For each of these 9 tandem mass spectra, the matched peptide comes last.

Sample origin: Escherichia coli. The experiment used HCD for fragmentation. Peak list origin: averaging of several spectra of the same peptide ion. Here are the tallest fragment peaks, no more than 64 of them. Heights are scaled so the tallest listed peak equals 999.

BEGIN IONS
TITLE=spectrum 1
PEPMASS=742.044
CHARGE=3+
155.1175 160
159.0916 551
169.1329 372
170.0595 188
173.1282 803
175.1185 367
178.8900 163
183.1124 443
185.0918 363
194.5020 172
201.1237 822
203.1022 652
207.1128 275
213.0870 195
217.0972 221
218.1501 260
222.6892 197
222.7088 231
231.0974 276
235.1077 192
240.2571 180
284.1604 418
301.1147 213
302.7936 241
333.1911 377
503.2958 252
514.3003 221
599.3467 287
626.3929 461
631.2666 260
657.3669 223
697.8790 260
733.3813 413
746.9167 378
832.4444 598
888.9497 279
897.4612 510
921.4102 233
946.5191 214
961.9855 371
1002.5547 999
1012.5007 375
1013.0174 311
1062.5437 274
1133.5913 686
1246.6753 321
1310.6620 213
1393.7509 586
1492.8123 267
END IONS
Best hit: VTTEN[Deamidated]GEVFLMGLVTEREAK (prob. 0.99)
Modifications: deamidation on N5
Calculated mass: 2223.1093 Da
Annotated peaks:
- 173.1282: a(2)
- 183.1124: b(2)-H2O
- 185.0918: internal-TT-H2O
- 201.1237: b(2)
- 203.1022: internal-TT
- 213.0870: internal-TE-H2O
- 218.1501: y(2)
- 231.0974: internal-TE
- 284.1604: b(3)-H2O
- 503.2958: y(4)
- 733.3813: y(6)
- 746.9167: y(13)²⁺
- 832.4444: y(7)
- 888.9497: y(16)-NH3²⁺
- 897.4612: y(16)²⁺
- 961.9855: y(17)²⁺
- 1002.5547: y(9)
- 1012.5007: y(18)²⁺
- 1013.0174: y(18)²⁺ M+1
- 1133.5913: y(10)
- 1246.6753: y(11)
- 1393.7509: y(12)
- 1492.8123: y(13)

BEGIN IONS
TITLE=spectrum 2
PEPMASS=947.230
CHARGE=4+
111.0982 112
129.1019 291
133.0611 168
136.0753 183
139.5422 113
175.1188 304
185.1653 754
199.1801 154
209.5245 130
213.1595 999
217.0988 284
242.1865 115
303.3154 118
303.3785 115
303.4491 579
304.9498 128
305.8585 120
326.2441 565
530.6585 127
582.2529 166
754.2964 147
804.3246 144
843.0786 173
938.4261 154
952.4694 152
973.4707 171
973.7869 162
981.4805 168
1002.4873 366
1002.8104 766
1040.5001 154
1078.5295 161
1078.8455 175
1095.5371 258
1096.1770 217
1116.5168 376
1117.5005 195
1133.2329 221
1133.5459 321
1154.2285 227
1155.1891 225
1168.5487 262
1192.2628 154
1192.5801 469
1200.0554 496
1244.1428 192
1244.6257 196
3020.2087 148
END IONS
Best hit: VLLLDNLSDYIKPGM[Oxidation]SVEAIQGIIASM[Oxidation]KGDYEDR (prob. 0.90)
Modifications: oxidation on M15 and oxidation on M27
Calculated mass: 3784.8903 Da
Annotated peaks:
- 136.0753: Imm-Y
- 175.1188: y(1)
- 185.1653: a(2)
- 213.1595: b(2)
- 242.1865: internal-IK
- 326.2441: b(3)
- 582.2529: y(4)
- 754.2964: y(6)
- 843.0786: y(23)³⁺
- 973.4707: y(26)³⁺
- 1040.5001: y(19)-H2O²⁺
- 1116.5168: y(30)³⁺
- 1154.2285: y(31)³⁺
- 1200.0554: y(22)²⁺

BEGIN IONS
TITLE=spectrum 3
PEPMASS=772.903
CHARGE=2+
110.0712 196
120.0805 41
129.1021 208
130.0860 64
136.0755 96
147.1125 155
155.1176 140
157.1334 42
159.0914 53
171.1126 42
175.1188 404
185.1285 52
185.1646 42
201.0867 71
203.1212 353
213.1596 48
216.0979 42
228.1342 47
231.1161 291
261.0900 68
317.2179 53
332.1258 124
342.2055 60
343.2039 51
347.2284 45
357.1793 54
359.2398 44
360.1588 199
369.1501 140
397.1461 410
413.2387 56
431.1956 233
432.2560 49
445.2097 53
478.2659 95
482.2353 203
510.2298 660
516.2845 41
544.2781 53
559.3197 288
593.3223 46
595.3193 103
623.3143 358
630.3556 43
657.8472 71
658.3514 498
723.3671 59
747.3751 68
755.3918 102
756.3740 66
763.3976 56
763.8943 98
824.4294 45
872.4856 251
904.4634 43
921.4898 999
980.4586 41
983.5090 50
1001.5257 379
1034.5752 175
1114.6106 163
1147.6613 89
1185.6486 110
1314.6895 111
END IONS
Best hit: VMEAIETLPEREK (prob. 0.99)
Modifications: none
Calculated mass: 1543.7916 Da
Annotated peaks:
- 129.1021: y(1)-H2O
- 130.0860: y(1)-NH3
- 147.1125: y(1)
- 203.1212: a(2)
- 231.1161: b(2)
- 332.1258: internal-MEA
- 360.1588: b(3)
- 431.1956: b(4)
- 432.2560: y(3)
- 445.2097: internal-MEAI
- 516.2845: a(5)
- 544.2781: b(5)
- 593.3223: y(10)²⁺
- 657.8472: y(11)²⁺
- 658.3514: y(5)
- 723.3671: y(12)²⁺
- 763.8943: prec-H2O²⁺
- 872.4856: y(7)
- 983.5090: y(8)-H2O
- 1001.5257: y(8)
- 1114.6106: y(9)
- 1185.6486: y(10)
- 1314.6895: y(11)

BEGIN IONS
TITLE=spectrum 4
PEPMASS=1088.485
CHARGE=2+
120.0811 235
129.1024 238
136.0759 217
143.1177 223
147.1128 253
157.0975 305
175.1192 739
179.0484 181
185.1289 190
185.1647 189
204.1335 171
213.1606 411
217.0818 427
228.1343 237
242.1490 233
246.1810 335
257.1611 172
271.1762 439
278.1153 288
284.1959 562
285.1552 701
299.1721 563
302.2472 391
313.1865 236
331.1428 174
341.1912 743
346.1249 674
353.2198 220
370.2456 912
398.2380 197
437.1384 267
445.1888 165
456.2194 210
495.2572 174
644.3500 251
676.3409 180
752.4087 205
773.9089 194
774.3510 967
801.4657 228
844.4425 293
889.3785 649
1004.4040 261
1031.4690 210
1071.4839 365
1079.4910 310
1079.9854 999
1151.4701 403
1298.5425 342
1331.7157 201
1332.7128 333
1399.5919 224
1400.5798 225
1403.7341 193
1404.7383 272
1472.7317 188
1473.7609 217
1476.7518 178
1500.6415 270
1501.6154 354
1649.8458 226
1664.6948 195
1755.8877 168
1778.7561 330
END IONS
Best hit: VGAGIN[Deamidated]YTTFFDN[Deamidated]GFNDHGK (prob. 0.98)
Modifications: deamidation on N6 and deamidation on N13
Calculated mass: 2174.9545 Da
Annotated peaks:
- 120.0811: Imm-F
- 129.1024: a(2)
- 136.0759: Imm-Y
- 147.1128: y(1)
- 157.0975: b(2)
- 204.1335: y(2)
- 228.1343: b(3)
- 242.1490: internal-AGI
- 257.1611: a(4)
- 285.1552: b(4)
- 299.1721: internal-GAGI
- 341.1912: y(3)
- 370.2456: a(5)
- 398.2380: b(5)
- 456.2194: y(4)
- 495.2572: b(6)-H2O
- 774.3510: y(7)
- 889.3785: y(8)
- 1004.4040: y(9)
- 1079.4910: prec-H2O²⁺
- 1151.4701: y(10)
- 1298.5425: y(11)
- 1399.5919: y(12)
- 1400.5798: y(12) M+1
- 1500.6415: y(13)

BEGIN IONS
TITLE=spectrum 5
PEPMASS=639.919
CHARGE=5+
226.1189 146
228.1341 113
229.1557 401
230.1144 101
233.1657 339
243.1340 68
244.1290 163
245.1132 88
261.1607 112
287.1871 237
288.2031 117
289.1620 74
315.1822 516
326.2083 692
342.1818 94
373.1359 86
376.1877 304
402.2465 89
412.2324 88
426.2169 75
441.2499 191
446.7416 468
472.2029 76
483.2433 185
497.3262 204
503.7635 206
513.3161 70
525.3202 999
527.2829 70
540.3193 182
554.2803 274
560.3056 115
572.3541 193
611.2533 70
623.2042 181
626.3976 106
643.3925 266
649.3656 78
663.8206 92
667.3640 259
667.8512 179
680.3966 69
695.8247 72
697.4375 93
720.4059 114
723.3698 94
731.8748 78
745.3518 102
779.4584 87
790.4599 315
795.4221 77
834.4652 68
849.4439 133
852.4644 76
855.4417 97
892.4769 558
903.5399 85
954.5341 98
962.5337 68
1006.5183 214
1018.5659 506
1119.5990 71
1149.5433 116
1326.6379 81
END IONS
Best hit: VADDAPLMERVEYMLQSQINPQLAGHGGR (prob. 0.99)
Modifications: none
Calculated mass: 3194.5601 Da
Annotated peaks:
- 289.1620: y(3)
- 342.1818: internal-PLM
- 373.1359: internal-ADDA
- 426.2169: y(4)
- 446.7416: y(9)²⁺
- 472.2029: b(5)
- 483.2433: y(5)
- 503.7635: y(10)²⁺
- 554.2803: y(6)
- 560.3056: y(11)²⁺
- 663.8206: b(12)²⁺
- 667.3640: y(7)
- 667.8512: y(13)²⁺
- 723.3698: y(14)-NH3²⁺
- 731.8748: y(14)²⁺
- 745.3518: b(13)²⁺
- 795.4221: y(8)
- 892.4769: y(9)
- 1006.5183: y(10)
- 1119.5990: y(11)
- 1326.6379: b(12)

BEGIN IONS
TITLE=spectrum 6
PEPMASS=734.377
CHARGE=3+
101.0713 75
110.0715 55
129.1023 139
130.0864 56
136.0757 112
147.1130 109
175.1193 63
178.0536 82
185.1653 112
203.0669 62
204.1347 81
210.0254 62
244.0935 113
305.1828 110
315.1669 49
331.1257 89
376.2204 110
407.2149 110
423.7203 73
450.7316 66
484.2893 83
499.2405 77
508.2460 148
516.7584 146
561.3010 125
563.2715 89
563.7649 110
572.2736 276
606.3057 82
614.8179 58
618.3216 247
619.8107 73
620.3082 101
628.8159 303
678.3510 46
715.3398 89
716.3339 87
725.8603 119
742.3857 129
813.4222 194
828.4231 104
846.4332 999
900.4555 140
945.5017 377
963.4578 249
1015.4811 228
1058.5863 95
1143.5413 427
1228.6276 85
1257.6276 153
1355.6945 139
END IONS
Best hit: VRLDGSNASDQLVIN[Deamidated]GGQATGK (prob. 0.99)
Modifications: deamidation on N15
Calculated mass: 2200.1084 Da
Annotated peaks:
- 101.0713: Imm-Q
- 129.1023: y(1)-H2O
- 130.0864: y(1)-NH3
- 147.1130: y(1)
- 203.0669: internal-SD
- 204.1347: y(2)
- 244.0935: internal-DQ
- 305.1828: y(3)
- 331.1257: internal-SDQ
- 376.2204: y(4)
- 407.2149: b(8)²⁺
- 423.7203: y(9)²⁺
- 450.7316: b(9)²⁺
- 484.2893: b(4)
- 499.2405: b(10)-H2O²⁺
- 508.2460: b(10)²⁺
- 561.3010: y(6)
- 563.2715: b(11)-H2O²⁺
- 563.7649: b(11)-NH3²⁺
- 572.2736: b(11)²⁺
- 618.3216: y(7)
- 619.8107: b(12)-H2O²⁺
- 620.3082: b(12)-NH3²⁺
- 628.8159: b(12)²⁺
- 678.3510: b(13)²⁺
- 715.3398: y(8)-H2O
- 742.3857: b(7)
- 813.4222: b(8)
- 828.4231: y(9)-H2O
- 846.4332: y(9)
- 900.4555: b(9)
- 945.5017: y(10)
- 1015.4811: b(10)
- 1058.5863: y(11)
- 1143.5413: b(11)
- 1355.6945: b(13)

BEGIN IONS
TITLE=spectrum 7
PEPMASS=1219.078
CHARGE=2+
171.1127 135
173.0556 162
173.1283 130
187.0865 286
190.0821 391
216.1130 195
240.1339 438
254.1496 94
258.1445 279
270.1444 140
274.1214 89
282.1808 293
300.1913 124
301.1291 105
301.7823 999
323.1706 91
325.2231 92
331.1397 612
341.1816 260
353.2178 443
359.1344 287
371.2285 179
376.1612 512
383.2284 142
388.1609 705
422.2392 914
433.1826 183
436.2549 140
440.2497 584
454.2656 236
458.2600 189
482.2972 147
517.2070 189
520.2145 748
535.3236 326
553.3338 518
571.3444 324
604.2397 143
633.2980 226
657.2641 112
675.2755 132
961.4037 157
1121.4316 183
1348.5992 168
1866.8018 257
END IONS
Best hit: VASISLPTSC[Carbamidomethyl]ASAGTQC[Carbamidomethyl]LISGWGN (prob. 0.90)
Modifications: carbamidomethylation on C10 and carbamidomethylation on C17
Calculated mass: 2436.1413 Da
Annotated peaks:
- 171.1127: b(2)
- 173.0556: y(2)-NH3
- 190.0821: y(2)
- 240.1339: b(3)-H2O
- 258.1445: b(3)
- 274.1214: internal-C[Carbamidomethyl]L
- 301.1291: internal-GWG
- 331.1397: internal-SGW
- 353.2178: b(4)-H2O
- 359.1344: y(3)-NH3
- 371.2285: b(4)
- 376.1612: y(3)
- 388.1609: internal-SGWG
- 433.1826: y(4)
- 440.2497: b(5)-H2O
- 458.2600: b(5)
- 517.2070: internal-PTSC[Carbamidomethyl]A
- 520.2145: y(5)
- 553.3338: b(6)-H2O
- 571.3444: b(6)
- 604.2397: internal-PTSC[Carbamidomethyl]AS
- 633.2980: y(6)
- 1866.8018: y(18)

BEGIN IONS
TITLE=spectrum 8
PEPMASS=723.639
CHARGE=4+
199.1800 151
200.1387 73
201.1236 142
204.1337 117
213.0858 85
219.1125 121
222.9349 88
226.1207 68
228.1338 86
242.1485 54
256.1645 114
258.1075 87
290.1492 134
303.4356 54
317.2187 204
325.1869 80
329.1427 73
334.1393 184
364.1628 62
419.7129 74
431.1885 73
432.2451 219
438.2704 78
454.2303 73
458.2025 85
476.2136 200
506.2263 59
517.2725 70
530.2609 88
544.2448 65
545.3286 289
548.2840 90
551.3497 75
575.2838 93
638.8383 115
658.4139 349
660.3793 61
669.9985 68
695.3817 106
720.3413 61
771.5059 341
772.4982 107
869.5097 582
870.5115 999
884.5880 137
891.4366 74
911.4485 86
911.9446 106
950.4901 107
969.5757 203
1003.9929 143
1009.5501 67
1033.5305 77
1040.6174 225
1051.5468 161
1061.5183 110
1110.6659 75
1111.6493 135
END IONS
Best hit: VEDVRHTITPQLSTEDN[Deamidated]ALLLIDLGK (prob. 0.90)
Modifications: deamidation on N17
Calculated mass: 2890.5288 Da
Annotated peaks:
- 201.1236: a(2)
- 204.1337: y(2)
- 317.2187: y(3)
- 432.2451: y(4)
- 517.2725: b(9)-H2O²⁺
- 545.3286: y(5)
- 638.8383: b(11)²⁺
- 658.4139: y(6)
- 669.9985: b(18)³⁺
- 695.3817: b(12)²⁺
- 771.5059: y(7)
- 772.4982: y(7) M+1
- 884.5880: y(8)
- 911.4485: b(16)²⁺
- 911.9446: b(16)²⁺ M+1
- 950.4901: b(8)
- 1033.5305: b(9)-H2O
- 1051.5468: b(9)

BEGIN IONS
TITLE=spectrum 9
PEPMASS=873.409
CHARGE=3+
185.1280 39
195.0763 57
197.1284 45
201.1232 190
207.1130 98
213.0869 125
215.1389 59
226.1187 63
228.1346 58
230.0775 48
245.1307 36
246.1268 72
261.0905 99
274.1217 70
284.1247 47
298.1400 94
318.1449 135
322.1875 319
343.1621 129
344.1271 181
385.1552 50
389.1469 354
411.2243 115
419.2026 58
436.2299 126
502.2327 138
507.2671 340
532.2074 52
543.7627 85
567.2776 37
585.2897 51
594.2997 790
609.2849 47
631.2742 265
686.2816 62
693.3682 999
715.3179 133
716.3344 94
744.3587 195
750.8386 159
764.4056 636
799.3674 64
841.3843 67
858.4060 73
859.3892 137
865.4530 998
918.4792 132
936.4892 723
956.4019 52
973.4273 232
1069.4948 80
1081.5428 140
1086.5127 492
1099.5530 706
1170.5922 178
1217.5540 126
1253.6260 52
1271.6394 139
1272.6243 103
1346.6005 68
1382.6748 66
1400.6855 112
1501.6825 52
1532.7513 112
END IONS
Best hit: VEC[Carbamidomethyl]LELDN[Deamidated]LMETAYATAVSANFR (prob. 0.99)
Modifications: carbamidomethylation on C3 and deamidation on N8
Calculated mass: 2617.2040 Da
Annotated peaks:
- 201.1232: a(2)
- 245.1307: internal-LM
- 246.1268: internal-C[Carbamidomethyl]L-CO
- 261.0905: internal-ME
- 274.1217: internal-C[Carbamidomethyl]L
- 322.1875: y(2)
- 389.1469: b(3)
- 419.2026: y(3)-NH3
- 436.2299: y(3)
- 502.2327: b(4)
- 507.2671: y(4)
- 532.2074: internal-EC[Carbamidomethyl]LE
- 594.2997: y(5)
- 631.2742: b(5)
- 693.3682: y(6)
- 744.3587: b(6)
- 764.4056: y(7)
- 841.3843: b(7)-H2O
- 859.3892: b(7)
- 865.4530: y(8)
- 918.4792: y(9)-H2O
- 936.4892: y(9)
- 956.4019: b(8)-H2O
- 1069.4948: b(9)-H2O
- 1081.5428: y(10)-H2O
- 1099.5530: y(10)
- 1170.5922: y(11)
- 1253.6260: y(12)-H2O
- 1271.6394: y(12)
- 1272.6243: y(12) M+1
- 1382.6748: y(13)-H2O
- 1400.6855: y(13)